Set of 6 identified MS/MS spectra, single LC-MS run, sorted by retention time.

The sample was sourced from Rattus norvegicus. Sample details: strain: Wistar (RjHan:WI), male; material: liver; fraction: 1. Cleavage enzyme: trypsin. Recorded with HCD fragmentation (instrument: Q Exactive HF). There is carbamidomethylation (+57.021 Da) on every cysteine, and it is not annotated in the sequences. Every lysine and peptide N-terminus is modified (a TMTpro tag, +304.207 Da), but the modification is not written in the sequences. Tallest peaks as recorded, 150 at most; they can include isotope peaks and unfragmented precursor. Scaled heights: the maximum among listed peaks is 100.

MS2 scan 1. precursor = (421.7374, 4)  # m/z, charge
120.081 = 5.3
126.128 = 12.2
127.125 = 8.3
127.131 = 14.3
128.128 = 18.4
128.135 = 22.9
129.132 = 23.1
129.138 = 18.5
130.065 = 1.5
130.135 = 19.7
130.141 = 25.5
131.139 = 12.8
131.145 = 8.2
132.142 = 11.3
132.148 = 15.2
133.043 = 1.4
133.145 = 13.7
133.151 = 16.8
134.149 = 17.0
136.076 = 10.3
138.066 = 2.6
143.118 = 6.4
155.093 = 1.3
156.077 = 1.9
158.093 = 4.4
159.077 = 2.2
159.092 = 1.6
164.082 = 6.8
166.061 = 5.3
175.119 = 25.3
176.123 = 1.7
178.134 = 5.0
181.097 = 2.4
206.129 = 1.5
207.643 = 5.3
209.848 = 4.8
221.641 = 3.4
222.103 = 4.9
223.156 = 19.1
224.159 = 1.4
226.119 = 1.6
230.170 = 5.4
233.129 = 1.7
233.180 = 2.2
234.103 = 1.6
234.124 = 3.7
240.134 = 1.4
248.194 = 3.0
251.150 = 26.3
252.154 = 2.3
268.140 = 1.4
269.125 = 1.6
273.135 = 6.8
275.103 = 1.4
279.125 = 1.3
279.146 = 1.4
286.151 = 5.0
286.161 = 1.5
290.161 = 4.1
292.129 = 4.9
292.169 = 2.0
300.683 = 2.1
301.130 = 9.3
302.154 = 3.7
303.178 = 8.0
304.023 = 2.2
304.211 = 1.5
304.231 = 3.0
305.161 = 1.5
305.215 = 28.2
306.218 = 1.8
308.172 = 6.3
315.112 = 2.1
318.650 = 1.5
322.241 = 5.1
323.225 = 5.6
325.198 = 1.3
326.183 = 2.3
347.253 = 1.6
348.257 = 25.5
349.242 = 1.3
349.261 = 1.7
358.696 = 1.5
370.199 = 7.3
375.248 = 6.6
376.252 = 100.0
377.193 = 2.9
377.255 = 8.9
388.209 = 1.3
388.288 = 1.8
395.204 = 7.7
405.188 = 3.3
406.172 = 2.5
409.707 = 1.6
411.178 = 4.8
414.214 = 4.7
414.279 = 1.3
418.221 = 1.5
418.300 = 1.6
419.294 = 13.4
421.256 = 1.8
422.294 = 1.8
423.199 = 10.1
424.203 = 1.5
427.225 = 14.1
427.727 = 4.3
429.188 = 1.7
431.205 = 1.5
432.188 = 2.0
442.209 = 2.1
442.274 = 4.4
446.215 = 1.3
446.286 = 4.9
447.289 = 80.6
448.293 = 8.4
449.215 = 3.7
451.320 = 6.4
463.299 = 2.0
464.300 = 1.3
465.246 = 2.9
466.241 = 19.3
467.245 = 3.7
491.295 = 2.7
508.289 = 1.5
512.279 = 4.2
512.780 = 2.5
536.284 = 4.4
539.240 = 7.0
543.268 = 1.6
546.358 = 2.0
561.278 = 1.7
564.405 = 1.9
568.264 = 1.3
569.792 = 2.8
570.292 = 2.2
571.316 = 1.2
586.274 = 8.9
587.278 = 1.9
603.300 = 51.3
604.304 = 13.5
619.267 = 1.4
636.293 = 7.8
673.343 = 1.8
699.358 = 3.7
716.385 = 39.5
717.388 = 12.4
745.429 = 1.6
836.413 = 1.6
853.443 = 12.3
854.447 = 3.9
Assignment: AAVN(deam)GIHLHYQR
ID confidence: 90%
Mods: deamidation on N4 | Measured neutral mass: 1682.920 Da
Fragment annotation: 376.252 is b_1, 447.289 is b_2, 603.300 is y_4, 716.385 is y_5, 305.215 is whole tag, 251.150 is int. IH, 130.141 is tag reporter, 348.257 is a_1, 175.119 is y_1, 129.132 is tag reporter, 128.135 is tag reporter, 130.135 is tag reporter, 466.241 is y_3, 223.156 is int. IH-CO, 129.138 is tag reporter, 128.128 is tag reporter, 134.149 is tag reporter, 133.151 is tag reporter, 132.148 is tag reporter, 127.131 is tag reporter, 427.225 is y_6++, 133.145 is tag reporter, 604.304 is y_4 isotope, 419.294 is a_2, 131.139 is tag reporter, 717.388 is y_5 isotope, 853.443 is y_6, 126.128 is tag reporter, 132.142 is tag reporter, 136.076 is imm Y, 423.199 is int. N(deam)GIH, 301.130 is int. HY, 586.274 is y_4-NH3, 377.255 is b_1 isotope, 448.293 is b_2 isotope, 127.125 is tag reporter, 131.145 is tag reporter, 303.178 is y_2, 273.135 is int. HY-CO, 308.172 is int. GIH, 286.151 is y_2-NH3, 292.129 is int. YQ, 414.214 is int. LHY, 158.093 is y_1-NH3, 427.727 is y_6++ isotope, 512.279 is y_8++, 854.447 is y_6 isotope, 467.245 is y_3 isotope, 449.215 is y_3-NH3, 699.358 is y_5-NH3, 302.154 is y_4++, 569.792 is y_9++, 512.780 is y_8++ isotope, 252.154 is int. IH isotope, 570.292 is y_9++ isotope, 546.358 is b_3, 587.278 is y_4-NH3 isotope, 421.256 is int. GIHL, 306.218 is whole tag isotope, 429.188 is int. HYQ, 349.261 is a_1 isotope, 176.123 is y_1 isotope, 561.278 is y_9-NH3++, 836.413 is y_6-NH3, 424.203 is int. N(deam)GIH isotope, 358.696 is y_5++, 224.159 is int. IH-CO isotope, 388.209 is int. HLH

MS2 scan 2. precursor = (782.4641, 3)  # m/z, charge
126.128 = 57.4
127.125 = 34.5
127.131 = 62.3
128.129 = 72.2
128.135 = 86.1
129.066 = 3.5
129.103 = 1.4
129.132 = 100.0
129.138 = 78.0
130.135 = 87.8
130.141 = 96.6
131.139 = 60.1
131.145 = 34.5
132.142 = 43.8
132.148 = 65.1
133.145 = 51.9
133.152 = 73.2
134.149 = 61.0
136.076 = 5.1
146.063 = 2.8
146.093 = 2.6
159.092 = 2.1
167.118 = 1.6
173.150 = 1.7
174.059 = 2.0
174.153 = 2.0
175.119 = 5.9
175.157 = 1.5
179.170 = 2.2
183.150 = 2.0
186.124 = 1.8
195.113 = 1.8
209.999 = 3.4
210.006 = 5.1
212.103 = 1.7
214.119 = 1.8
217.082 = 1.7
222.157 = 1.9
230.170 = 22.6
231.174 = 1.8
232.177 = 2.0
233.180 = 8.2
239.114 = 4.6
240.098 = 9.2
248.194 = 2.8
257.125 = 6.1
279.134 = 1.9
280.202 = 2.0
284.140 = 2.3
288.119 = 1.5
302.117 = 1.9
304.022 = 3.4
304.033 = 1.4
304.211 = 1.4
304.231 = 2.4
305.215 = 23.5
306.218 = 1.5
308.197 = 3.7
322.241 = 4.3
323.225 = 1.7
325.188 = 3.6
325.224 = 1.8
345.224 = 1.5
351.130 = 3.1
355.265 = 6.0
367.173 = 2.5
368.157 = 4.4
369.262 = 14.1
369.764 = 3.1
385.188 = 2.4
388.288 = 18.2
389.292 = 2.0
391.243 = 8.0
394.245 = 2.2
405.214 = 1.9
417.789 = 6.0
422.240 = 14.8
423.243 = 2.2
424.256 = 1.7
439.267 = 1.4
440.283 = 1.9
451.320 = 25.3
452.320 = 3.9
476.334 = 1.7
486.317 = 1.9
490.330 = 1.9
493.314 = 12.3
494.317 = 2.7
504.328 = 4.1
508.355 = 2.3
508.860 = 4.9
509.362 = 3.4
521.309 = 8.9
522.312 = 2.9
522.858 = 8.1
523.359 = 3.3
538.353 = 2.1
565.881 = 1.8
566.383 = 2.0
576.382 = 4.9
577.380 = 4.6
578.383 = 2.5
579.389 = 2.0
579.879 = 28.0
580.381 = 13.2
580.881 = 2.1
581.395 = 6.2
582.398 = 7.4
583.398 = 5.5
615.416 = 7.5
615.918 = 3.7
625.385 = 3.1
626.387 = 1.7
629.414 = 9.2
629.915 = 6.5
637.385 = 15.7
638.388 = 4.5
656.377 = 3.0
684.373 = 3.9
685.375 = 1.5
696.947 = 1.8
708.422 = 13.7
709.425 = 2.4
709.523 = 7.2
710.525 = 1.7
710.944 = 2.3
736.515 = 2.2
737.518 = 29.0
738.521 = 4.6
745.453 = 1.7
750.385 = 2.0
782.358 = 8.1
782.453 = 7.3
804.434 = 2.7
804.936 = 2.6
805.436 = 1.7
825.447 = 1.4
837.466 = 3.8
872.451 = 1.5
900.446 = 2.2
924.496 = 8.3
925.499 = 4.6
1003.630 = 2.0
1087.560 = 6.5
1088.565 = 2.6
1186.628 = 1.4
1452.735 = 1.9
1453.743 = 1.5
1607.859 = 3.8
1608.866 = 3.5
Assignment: KPPINVYSEAGEK selected as M+1
ID confidence: 99%
Mods: only the fixed ones | Measured neutral mass: 2344.370 Da (M+1 peak)
Fragment annotation: 129.132 is tag reporter, 130.141 is tag reporter, 130.135 is tag reporter, 128.135 is tag reporter, 129.138 is tag reporter, 133.152 is tag reporter, 128.129 is tag reporter, 132.148 is tag reporter, 127.131 is tag reporter, 134.149 is tag reporter, 131.139 is tag reporter, 126.128 is tag reporter, 133.145 is tag reporter, 132.142 is tag reporter, 127.125 is tag reporter, 131.145 is tag reporter, 737.518 is b_1, 579.879 is b_5++, 451.320 is y_1, 305.215 is whole tag, 637.385 is y_3, 422.240 is int. PPIN, 369.262 is b_1++, 708.422 is y_4, 580.381 is b_5++ isotope, 629.414 is b_6++, 521.309 is int. PPINV, 924.496 is y_6, 522.858 is b_4++, 709.523 is a_1, 629.915 is b_6++ isotope, 1087.560 is y_7, 417.789 is b_2++, 136.076 is imm Y, 925.499 is y_6 isotope, 738.521 is b_1 isotope, 638.388 is y_3 isotope, 452.320 is y_1 isotope, 684.373 is int. PPINVY, 1607.859 is y_12, 837.466 is y_5, 308.197 is int. PPI, 325.188 is int. PIN, 1608.866 is y_12 isotope, 523.359 is b_4++ isotope, 369.764 is b_1++ isotope, 522.312 is int. PPINV isotope, 804.434 is y_12++, 1088.565 is y_7 isotope, 804.936 is y_12++ isotope, 709.425 is y_4 isotope, 710.944 is b_7++, 423.243 is int. PPIN isotope, 580.881 is b_5++ 2nd isotope, 710.525 is a_1 isotope, 424.256 is int. PINV, 745.453 is b_8-H2O++, 805.436 is y_12++ 2nd isotope, 288.119 is int. SEA, 685.375 is int. PPINVY isotope, 306.218 is whole tag isotope, 1186.628 is y_8

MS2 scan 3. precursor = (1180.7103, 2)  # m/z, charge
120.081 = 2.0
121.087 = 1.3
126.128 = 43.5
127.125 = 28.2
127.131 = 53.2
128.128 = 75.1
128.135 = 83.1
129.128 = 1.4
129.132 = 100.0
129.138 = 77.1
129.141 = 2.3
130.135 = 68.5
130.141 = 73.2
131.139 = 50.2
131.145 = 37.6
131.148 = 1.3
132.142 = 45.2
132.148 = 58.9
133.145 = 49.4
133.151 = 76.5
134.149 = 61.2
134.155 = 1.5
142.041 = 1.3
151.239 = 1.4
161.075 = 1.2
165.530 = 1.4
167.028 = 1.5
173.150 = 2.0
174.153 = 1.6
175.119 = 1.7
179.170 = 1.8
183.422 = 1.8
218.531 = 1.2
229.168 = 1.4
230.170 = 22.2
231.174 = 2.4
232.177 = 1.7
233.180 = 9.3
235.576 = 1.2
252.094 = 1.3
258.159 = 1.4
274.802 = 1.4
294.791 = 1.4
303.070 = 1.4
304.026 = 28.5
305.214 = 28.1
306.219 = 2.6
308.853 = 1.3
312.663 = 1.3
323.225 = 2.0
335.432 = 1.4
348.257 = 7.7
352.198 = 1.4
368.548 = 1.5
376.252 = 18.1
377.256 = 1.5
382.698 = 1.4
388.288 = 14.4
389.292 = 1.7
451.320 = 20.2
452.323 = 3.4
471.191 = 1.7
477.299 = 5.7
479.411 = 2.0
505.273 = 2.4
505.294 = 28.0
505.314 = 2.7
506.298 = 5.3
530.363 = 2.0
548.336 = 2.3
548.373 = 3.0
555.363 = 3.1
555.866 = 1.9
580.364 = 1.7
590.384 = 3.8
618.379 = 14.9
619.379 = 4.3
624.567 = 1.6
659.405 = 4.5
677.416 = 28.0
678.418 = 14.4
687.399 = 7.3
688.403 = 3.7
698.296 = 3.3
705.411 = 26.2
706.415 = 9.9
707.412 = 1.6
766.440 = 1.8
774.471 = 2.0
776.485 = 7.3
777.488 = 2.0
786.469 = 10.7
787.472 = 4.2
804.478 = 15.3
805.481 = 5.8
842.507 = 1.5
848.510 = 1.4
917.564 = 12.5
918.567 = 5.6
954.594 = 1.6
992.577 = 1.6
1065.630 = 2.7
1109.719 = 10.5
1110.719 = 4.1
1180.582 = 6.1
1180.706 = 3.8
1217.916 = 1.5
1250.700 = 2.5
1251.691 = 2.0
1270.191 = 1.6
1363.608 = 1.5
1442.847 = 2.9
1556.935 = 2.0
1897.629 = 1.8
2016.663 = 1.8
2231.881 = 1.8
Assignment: AELSVIFADKPEK selected as M+1
ID confidence: 99%
Mods: only the fixed ones | Measured neutral mass: 2359.406 Da (M+1 peak)
Fragment annotation: 129.132 is tag reporter, 128.135 is tag reporter, 129.138 is tag reporter, 133.151 is tag reporter, 128.128 is tag reporter, 130.141 is tag reporter, 130.135 is tag reporter, 134.149 is tag reporter, 132.148 is tag reporter, 127.131 is tag reporter, 131.139 is tag reporter, 133.145 is tag reporter, 132.142 is tag reporter, 126.128 is tag reporter, 131.145 is tag reporter, 127.125 is tag reporter, 305.214 is whole tag, 677.416 is y_3, 505.294 is b_2, 705.411 is b_4, 451.320 is y_1, 376.252 is b_1, 804.478 is b_5, 618.379 is b_3, 678.418 is y_3 isotope, 917.564 is b_6, 786.469 is b_5-H2O, 1109.719 is y_4, 706.415 is b_4 isotope, 348.257 is a_1, 776.485 is a_5, 687.399 is b_4-H2O, 805.481 is b_5 isotope, 477.299 is a_2, 918.567 is b_6 isotope, 506.298 is b_2 isotope, 659.405 is y_3-H2O, 619.379 is b_3 isotope, 787.472 is b_5-H2O isotope, 1110.719 is y_4 isotope, 590.384 is a_3, 688.403 is b_4-H2O isotope, 452.323 is y_1 isotope, 1442.847 is y_7, 306.219 is whole tag isotope, 1250.700 is b_9, 129.141 is tag reporter, 548.336 is int. DK, 530.363 is int. KP, 120.081 is imm F, 777.488 is a_5 isotope, 766.440 is int. FADK, 580.364 is y_2, 707.412 is b_4 2nd isotope, 992.577 is y_12++, 134.155 is tag reporter, 377.256 is b_1 isotope, 129.128 is tag reporter, 131.148 is tag reporter

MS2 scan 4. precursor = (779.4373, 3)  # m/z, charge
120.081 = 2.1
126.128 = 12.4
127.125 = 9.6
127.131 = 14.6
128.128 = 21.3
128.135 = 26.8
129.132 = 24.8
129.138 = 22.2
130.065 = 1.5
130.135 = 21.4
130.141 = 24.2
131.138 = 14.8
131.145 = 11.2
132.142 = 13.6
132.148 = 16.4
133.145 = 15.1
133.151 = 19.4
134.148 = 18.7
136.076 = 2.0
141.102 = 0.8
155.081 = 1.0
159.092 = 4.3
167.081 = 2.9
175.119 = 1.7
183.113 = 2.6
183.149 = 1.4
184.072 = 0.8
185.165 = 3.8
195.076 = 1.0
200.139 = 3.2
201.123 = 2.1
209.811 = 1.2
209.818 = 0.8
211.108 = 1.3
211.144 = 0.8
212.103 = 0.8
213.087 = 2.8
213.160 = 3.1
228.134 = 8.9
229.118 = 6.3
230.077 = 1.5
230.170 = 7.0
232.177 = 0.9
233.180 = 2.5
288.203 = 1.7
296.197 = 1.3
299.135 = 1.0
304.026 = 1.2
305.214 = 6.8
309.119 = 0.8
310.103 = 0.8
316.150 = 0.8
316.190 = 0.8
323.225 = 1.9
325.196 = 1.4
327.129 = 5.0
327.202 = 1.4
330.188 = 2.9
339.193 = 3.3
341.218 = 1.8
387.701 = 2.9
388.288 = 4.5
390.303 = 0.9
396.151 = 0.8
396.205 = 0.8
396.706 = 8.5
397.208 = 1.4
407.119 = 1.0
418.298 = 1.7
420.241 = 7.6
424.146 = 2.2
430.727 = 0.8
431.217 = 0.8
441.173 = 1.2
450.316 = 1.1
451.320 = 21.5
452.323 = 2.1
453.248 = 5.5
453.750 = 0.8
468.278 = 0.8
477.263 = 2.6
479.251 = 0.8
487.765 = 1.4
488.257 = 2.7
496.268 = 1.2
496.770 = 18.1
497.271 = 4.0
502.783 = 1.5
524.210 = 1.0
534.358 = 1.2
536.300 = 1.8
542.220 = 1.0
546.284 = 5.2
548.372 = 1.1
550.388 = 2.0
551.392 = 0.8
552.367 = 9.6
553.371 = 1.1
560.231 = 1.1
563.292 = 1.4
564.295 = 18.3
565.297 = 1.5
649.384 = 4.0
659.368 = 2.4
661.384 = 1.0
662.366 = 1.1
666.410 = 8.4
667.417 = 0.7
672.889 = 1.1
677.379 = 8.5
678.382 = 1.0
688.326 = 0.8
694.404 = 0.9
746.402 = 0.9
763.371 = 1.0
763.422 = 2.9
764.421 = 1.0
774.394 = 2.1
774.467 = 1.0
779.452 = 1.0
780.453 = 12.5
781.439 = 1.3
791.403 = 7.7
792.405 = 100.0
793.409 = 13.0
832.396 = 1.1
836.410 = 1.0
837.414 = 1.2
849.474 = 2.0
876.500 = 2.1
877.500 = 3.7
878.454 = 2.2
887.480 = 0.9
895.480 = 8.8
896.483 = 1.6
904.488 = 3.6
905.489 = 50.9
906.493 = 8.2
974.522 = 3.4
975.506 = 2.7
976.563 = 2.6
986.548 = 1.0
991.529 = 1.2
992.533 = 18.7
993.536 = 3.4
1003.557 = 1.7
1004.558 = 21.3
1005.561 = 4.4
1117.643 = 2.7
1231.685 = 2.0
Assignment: DGSIDLVINLPNN(deam)NTK
ID confidence: 90%
Other contenders: DGSIDLVINLPN(deam)NNTK, 5%
Mods: deamidation on N13 | Measured neutral mass: 2335.290 Da
Fragment annotation under the best match: 792.405 is b_5, 905.489 is b_6, 128.135 is tag reporter, 129.132 is tag reporter, 130.141 is tag reporter, 129.138 is tag reporter, 451.320 is y_1, 130.135 is tag reporter, 1004.558 is b_7, 128.128 is tag reporter, 133.151 is tag reporter, 992.533 is y_6, 134.148 is tag reporter, 564.295 is b_3, 496.770 is y_6++, 132.148 is tag reporter, 133.145 is tag reporter, 131.138 is tag reporter, 127.131 is tag reporter, 132.142 is tag reporter, 793.409 is b_5 isotope, 126.128 is tag reporter, 131.145 is tag reporter, 552.367 is y_2, 127.125 is tag reporter, 228.134 is int. IN, 895.480 is y_5, 677.379 is b_4, 666.410 is y_3, 906.493 is b_6 isotope, 420.241 is b_1, 305.214 is whole tag, 229.118 is int. ID, 546.284 is b_3-H2O, 327.129 is int. PNN(deam), 1005.561 is b_7 isotope, 649.384 is y_3-NH3, 497.271 is y_6++ isotope, 185.165 is int. LV-CO, 877.500 is a_6, 993.536 is y_6 isotope, 974.522 is y_6-H2O, 200.139 is int. IN-CO, 213.160 is int. LV, 763.422 is y_4-H2O, 1117.643 is b_8, 975.506 is y_6-NH3, 488.257 is y_6-NH3++, 477.263 is b_2, 976.563 is a_7, 183.113 is int. SI-H2O, 659.368 is b_4-H2O, 878.454 is y_5-NH3, 774.394 is b_5-H2O, 201.123 is int. SI, 452.323 is y_1 isotope, 1231.685 is b_9, 536.300 is a_3, 341.218 is int. INL, 896.483 is y_5 isotope, 565.297 is b_3 isotope, 230.077 is int. NN(deam), 327.202 is int. VIN, 183.149 is int. LP-CO, 487.765 is y_6-H2O++, 325.196 is y_3-NH3++, 781.439 is y_4, 441.173 is int. PNN(deam)N, 534.358 is y_2-H2O, 553.371 is y_2 isotope, 764.421 is y_4-H2O isotope, 542.220 is int. PNN(deam)NT, 678.382 is b_4 isotope, 986.548 is b_7-H2O, 887.480 is b_6-H2O, 316.150 is int. SID, 211.144 is int. LP, 212.103 is int. PN, 667.417 is y_3 isotope

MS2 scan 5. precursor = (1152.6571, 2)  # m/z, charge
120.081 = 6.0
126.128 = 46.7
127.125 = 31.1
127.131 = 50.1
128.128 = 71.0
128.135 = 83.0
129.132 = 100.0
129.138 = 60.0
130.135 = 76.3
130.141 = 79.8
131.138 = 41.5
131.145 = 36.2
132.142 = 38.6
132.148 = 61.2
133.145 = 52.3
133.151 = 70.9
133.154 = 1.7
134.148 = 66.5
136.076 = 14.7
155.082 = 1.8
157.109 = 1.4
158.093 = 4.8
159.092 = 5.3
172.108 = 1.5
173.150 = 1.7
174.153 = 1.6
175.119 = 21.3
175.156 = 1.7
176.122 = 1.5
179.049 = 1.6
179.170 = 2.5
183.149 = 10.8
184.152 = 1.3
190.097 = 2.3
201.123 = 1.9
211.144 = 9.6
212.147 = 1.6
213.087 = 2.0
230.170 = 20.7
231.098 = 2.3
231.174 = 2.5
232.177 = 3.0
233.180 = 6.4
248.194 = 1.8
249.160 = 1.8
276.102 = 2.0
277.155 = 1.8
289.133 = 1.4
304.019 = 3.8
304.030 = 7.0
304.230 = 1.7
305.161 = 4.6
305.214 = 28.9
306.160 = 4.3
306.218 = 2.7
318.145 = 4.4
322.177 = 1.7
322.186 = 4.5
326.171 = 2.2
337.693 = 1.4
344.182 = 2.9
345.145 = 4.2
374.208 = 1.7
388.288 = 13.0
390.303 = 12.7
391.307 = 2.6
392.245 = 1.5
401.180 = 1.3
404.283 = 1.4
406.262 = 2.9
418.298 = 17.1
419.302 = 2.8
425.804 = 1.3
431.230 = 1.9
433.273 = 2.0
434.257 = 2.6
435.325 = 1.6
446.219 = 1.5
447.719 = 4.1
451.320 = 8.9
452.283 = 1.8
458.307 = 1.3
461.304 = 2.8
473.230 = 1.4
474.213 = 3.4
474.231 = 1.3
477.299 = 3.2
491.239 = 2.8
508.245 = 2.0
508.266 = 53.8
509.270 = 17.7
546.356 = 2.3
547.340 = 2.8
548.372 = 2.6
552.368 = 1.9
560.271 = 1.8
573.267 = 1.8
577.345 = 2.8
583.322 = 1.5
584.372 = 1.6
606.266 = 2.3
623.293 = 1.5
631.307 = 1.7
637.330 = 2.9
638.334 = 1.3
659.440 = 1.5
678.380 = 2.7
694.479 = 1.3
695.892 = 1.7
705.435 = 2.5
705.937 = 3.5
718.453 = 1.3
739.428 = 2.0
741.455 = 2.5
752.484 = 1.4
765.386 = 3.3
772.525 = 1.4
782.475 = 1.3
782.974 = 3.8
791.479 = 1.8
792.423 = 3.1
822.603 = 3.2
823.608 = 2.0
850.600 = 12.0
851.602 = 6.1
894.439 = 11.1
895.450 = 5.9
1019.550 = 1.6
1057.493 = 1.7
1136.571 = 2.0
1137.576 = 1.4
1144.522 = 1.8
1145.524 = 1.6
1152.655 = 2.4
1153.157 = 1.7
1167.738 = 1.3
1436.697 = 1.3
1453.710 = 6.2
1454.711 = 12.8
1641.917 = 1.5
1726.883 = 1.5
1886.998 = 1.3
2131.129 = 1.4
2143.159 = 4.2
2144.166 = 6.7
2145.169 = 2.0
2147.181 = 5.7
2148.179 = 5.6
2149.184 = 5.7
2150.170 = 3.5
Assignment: LKPGYLEATVDWFR selected as M+1
ID confidence: 99%
Mods: only the fixed ones | Measured neutral mass: 2303.300 Da (M+1 peak)
Fragment annotation: 129.132 is tag reporter, 128.135 is tag reporter, 130.141 is tag reporter, 130.135 is tag reporter, 128.128 is tag reporter, 133.151 is tag reporter, 134.148 is tag reporter, 132.148 is tag reporter, 129.138 is tag reporter, 508.266 is y_3, 133.145 is tag reporter, 127.131 is tag reporter, 126.128 is tag reporter, 131.138 is tag reporter, 132.142 is tag reporter, 131.145 is tag reporter, 127.125 is tag reporter, 305.214 is whole tag, 175.119 is y_1, 509.270 is y_3 isotope, 418.298 is b_1, 136.076 is imm Y, 1454.711 is y_12 isotope, 390.303 is a_1, 850.600 is b_2, 894.439 is y_7, 1453.710 is y_12, 851.602 is b_2 isotope, 120.081 is imm F, 895.450 is y_7 isotope, 159.092 is imm W, 158.093 is y_1-NH3, 305.161 is y_2-NH3, 322.186 is y_2, 318.145 is int. PGY, 782.974 is b_9-H2O++ isotope, 705.937 is b_7++ isotope, 822.603 is a_2, 419.302 is b_1 isotope, 491.239 is y_3-NH3, 306.218 is whole tag isotope, 391.307 is a_1 isotope, 705.435 is b_7++, 606.266 is y_4-NH3, 1136.571 is y_9, 823.608 is a_2 isotope, 201.123 is int. TV, 431.230 is int. PGYL, 249.160 is int. YL-CO, 560.271 is y_9-NH3++, 155.082 is int. PG, 791.479 is b_9++, 277.155 is int. YL, 133.154 is tag reporter, 631.307 is int. PGYLEA, 623.293 is y_4, 176.122 is y_1 isotope, 1137.576 is y_9 isotope, 157.109 is y_1-H2O, 782.475 is b_9-H2O++, 401.180 is int. VDW, 1167.738 is b_5

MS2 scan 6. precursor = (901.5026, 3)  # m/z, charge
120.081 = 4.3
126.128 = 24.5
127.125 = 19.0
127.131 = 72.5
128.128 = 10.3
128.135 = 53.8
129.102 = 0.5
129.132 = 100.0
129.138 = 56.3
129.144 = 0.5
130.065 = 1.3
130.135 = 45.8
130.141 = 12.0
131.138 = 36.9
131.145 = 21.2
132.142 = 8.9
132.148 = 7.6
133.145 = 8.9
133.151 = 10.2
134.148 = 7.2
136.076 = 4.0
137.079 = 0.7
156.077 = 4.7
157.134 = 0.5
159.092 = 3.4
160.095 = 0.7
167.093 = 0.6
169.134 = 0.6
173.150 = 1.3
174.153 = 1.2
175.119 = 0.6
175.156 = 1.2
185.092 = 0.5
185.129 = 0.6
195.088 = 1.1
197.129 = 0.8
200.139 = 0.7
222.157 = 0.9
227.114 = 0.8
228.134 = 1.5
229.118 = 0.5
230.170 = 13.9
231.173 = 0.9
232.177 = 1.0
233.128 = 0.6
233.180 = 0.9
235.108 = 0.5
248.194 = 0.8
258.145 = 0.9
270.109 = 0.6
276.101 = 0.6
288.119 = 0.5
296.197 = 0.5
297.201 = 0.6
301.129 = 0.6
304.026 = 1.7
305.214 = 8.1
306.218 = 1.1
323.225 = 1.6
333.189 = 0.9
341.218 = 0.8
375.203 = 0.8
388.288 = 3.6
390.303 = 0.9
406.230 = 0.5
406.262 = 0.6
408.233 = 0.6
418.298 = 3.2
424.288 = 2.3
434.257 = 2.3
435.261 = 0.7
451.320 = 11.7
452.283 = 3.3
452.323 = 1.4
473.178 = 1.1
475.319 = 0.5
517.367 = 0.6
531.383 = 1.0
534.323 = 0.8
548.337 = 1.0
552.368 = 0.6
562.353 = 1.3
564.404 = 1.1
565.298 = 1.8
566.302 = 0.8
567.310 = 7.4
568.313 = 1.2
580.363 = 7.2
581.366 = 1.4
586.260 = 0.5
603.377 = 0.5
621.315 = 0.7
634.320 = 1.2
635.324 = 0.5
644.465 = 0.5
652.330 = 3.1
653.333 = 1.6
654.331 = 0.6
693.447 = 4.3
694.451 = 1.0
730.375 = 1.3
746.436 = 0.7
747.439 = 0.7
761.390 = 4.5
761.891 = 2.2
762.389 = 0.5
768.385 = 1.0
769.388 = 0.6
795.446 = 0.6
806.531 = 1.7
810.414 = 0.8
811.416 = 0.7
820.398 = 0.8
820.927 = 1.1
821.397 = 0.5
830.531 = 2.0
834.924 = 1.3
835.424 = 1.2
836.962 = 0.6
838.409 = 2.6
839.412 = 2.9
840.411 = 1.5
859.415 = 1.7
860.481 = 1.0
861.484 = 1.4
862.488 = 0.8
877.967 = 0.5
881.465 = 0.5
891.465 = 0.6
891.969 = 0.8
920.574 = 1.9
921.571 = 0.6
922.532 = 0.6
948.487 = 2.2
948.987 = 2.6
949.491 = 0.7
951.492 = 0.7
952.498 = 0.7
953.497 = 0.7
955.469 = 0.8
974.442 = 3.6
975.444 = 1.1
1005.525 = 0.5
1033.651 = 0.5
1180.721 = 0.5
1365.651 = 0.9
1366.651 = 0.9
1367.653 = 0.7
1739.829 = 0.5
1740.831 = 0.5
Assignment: FDYEDKDFLNLIEK selected as M+1
ID confidence: 99%
Mods: only the fixed ones | Measured neutral mass: 2701.486 Da (M+1 peak)
Fragment annotation: 129.132 is tag reporter, 127.131 is tag reporter, 129.138 is tag reporter, 128.135 is tag reporter, 130.135 is tag reporter, 131.138 is tag reporter, 126.128 is tag reporter, 131.145 is tag reporter, 127.125 is tag reporter, 130.141 is tag reporter, 451.320 is y_1, 128.128 is tag reporter, 133.151 is tag reporter, 132.142 is tag reporter, 133.145 is tag reporter, 305.214 is whole tag, 132.148 is tag reporter, 567.310 is b_2, 580.363 is y_2, 134.148 is tag reporter, 761.390 is b_7++, 120.081 is imm F, 693.447 is y_3, 136.076 is imm Y, 974.442 is b_5, 452.283 is b_1, 948.987 is b_10++ isotope, 424.288 is a_1, 761.891 is b_7++ isotope, 948.487 is b_10++, 920.574 is y_5, 859.415 is b_4, 806.531 is y_4, 581.366 is y_2 isotope, 452.323 is y_1 isotope, 834.924 is b_8++, 730.375 is b_3, 562.353 is y_2-H2O, 568.313 is b_2 isotope, 835.424 is b_8++ isotope, 975.444 is b_5 isotope, 306.218 is whole tag isotope, 694.451 is y_3 isotope, 375.203 is int. FLN, 341.218 is int. LNL, 891.969 is b_9++ isotope, 949.491 is b_10++ 2nd isotope, 137.079 is imm Y isotope, 891.465 is b_9++, 921.571 is y_5 isotope, 129.144 is tag reporter, 1180.721 is y_7, 1033.651 is y_6, 762.389 is b_7++ 2nd isotope